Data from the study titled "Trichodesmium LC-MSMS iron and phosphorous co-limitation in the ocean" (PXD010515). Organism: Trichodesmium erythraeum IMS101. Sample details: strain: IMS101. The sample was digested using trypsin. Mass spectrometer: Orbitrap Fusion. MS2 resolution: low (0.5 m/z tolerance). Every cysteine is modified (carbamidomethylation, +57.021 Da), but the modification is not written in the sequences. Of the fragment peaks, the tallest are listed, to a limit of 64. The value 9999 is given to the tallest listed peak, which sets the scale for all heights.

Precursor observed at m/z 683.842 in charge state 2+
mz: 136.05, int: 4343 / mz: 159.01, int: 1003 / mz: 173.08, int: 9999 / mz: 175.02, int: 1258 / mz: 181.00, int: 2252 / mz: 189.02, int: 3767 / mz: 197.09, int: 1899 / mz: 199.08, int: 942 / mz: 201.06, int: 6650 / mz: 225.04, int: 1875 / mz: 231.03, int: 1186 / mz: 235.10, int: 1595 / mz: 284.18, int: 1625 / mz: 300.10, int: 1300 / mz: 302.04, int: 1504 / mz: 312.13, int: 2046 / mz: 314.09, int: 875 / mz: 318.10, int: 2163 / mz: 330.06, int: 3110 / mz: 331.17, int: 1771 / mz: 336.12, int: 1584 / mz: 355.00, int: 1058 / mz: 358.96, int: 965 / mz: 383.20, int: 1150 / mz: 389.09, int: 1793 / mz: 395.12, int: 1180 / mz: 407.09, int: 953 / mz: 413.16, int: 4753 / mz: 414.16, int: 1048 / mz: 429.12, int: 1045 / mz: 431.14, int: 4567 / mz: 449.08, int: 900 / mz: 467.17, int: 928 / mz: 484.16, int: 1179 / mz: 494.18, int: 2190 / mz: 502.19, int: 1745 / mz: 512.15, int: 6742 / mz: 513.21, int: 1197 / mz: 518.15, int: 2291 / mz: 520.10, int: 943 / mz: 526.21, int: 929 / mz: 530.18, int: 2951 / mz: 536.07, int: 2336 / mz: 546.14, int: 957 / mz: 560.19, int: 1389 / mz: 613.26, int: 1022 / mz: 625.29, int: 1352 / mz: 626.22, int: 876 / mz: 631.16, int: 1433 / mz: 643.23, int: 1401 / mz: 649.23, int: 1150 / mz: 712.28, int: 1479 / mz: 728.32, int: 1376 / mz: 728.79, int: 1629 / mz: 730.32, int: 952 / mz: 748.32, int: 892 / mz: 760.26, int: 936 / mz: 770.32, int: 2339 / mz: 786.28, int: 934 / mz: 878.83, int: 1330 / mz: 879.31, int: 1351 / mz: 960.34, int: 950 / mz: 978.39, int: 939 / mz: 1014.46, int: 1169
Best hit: TVETVISM[Oxidation]TAELG (prob. 99%)
Chemical formula: C57H99N13O23S
Calculated mass: 1365.6697 Da
Matched intensity: 51%
Cleavages seen: 9 of 12
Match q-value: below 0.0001
Protein match: Aldose 1-epimerase (Tery_3963, Q10XN6)
Location: 274-286
Taxon: Trichodesmium erythraeum
Observed mass: 1365.669 Da
Residues the ladder does not order: T1-V2, M8-T9, L12-G13
Annotated peaks: 173.08 a2, 189.02 y2, 201.06 b2, 300.10 y3-H2O, 302.04 a3, 312.13 b3-H2O, 318.10 y3, 330.06 b3, 389.09 y4, 413.16 b4-H2O, 414.16 b4-H2O isotope, 431.14 b4, 502.19 a5, 512.15 b5-H2O, 513.21 b5-H2O isotope, 530.18 b5, 625.29 b6-H2O, 643.23 b6, 712.28 b7-H2O, 730.32 b7, 960.34 b9-H2O, 978.39 b9